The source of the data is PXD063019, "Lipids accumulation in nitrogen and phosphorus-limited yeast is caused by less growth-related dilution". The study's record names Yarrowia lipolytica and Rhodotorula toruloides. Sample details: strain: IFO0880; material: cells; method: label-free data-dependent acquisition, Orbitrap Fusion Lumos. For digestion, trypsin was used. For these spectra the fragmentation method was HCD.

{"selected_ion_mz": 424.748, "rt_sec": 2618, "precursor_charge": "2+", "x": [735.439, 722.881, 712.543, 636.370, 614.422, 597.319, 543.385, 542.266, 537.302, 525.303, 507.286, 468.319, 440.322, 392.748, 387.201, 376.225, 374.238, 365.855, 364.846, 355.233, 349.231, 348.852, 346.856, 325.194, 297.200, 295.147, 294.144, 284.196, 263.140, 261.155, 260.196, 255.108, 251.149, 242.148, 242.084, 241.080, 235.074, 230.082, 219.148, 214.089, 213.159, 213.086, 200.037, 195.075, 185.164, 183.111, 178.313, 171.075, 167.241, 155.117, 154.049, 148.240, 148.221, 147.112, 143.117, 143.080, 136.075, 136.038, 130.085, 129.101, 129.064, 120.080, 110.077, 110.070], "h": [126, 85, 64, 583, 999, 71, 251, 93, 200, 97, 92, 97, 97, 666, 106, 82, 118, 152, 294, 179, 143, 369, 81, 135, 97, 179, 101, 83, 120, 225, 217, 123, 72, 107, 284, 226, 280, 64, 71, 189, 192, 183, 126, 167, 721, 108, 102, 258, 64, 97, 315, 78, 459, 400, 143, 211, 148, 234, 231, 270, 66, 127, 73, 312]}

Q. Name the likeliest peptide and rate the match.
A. SM[Oxidation]AGLLLK
Est. probability: 0.95

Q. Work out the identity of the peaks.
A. 129.10 y1-H2O+, 130.09 y1-NH3+, 147.11 y1+, 171.08 b2-CH4SO+, 235.07 b2+, 260.20 y2+, 392.75 parent-CH4SO++, 525.30 b6-CH4SO+, 543.39 y5+, 614.42 y6+

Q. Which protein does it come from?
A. RHTO0S25e01750g1_1 (RHTO0S_25e01750g, A0A061BMX3, Rhodotorula toruloides), residues 65 to 72 (shared; other genes: 2).

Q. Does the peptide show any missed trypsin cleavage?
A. Count: 0.

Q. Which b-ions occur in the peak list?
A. b2.

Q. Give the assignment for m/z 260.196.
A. The signal at m/z 260.196 corresponds to y2+, namely the last 2 residues (LK), charge 1+.